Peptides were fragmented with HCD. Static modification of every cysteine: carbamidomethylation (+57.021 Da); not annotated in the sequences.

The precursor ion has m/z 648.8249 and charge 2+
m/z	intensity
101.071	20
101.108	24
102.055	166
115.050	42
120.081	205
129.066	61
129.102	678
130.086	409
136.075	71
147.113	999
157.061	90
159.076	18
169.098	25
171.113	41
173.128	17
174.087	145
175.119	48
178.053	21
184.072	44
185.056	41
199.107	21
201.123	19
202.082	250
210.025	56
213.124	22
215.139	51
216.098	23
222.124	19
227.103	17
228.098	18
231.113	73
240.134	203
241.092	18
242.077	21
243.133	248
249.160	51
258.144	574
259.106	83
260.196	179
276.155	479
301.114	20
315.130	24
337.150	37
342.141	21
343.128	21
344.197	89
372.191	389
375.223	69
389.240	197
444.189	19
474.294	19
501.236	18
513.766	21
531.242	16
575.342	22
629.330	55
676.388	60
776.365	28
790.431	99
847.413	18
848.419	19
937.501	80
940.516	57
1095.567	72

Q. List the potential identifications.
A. NSGTFNTTVDIK
Match confidence: 99%

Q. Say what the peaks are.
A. 101.11 K immonium; 120.08 F immonium; 129.10 y1-H2O+; 130.09 y1-NH3+; 147.11 y1+; 159.08 int. GT; 173.13 int. TV-CO; 174.09 a2+; 184.07 b2-H2O+; 185.06 b2-NH3+; 201.12 int. TV; 202.08 b2+; 216.10 int. NT; 241.09 b3-H2O+; 242.08 b3-NH3+; 259.11 b3+; 260.20 y2+; 342.14 b4-H2O+; 343.13 b4-NH3+; 375.22 y3+; 474.29 y4+; 575.34 y5+; 676.39 y6+; 790.43 y7+; 937.50 y8+; 1095.57 y10+

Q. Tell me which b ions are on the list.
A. b2 and b3.

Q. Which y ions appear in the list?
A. y1, y2, y3, y4, y5, y6, y7, y8 and y10.

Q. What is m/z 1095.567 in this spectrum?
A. The ion at m/z 1095.567 is y10+, corresponding to the last 10 residues (GTFNTTVDIK), charge 1+.